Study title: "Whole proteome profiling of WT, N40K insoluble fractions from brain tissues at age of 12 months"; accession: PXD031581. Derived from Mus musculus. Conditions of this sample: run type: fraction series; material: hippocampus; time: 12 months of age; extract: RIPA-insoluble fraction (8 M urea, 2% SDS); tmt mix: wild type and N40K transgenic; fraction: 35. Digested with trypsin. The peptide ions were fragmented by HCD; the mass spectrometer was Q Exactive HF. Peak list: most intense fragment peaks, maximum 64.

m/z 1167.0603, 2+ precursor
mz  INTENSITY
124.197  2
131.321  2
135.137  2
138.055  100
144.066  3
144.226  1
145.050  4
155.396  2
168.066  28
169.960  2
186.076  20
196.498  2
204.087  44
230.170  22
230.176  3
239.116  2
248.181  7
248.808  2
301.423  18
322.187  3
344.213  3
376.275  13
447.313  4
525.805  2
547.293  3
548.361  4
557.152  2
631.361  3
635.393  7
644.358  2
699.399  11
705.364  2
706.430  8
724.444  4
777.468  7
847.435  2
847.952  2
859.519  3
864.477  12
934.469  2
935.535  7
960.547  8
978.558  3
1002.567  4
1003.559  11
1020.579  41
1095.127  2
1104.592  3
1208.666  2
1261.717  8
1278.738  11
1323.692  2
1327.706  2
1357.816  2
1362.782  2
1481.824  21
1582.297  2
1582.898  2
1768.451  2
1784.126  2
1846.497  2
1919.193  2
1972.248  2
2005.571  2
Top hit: [TMT6plex]-N[Glycan:HexNAc2Hex4]ASAASTAK[TMT6plex] (90%)
Mods: a TMT 6/10/11-plex tag on the N-terminus, an N-glycan of composition HexNAc2Hex4 on N1 and a TMT 6/10/11-plex tag on K9
Matched intensity: 60%
Bond coverage: 7 of 8
From protein: Laminin subunit beta-2 (Lamb2, Q61292)
Residues: 1250-1258
Taxon: Mus musculus
Observed mass: 2332.106 Da
Identified fragments: HexNAc fragment oxonium at 138.055, HexNAc oxonium at 204.087, HexNAc-2H2O oxonium at 168.066, cleaved tag at 230.170, Y1 at 1481.824, HexNAc-H2O oxonium at 186.076, y1 at 376.275, Y0 at 1278.738, y5 at 706.430, y4 at 635.393, y8 at 935.535, y6 at 777.468, y3 at 548.361, y2 at 447.313, b1 at 344.213, HexNAc fragment oxonium at 144.066, b5 at 644.358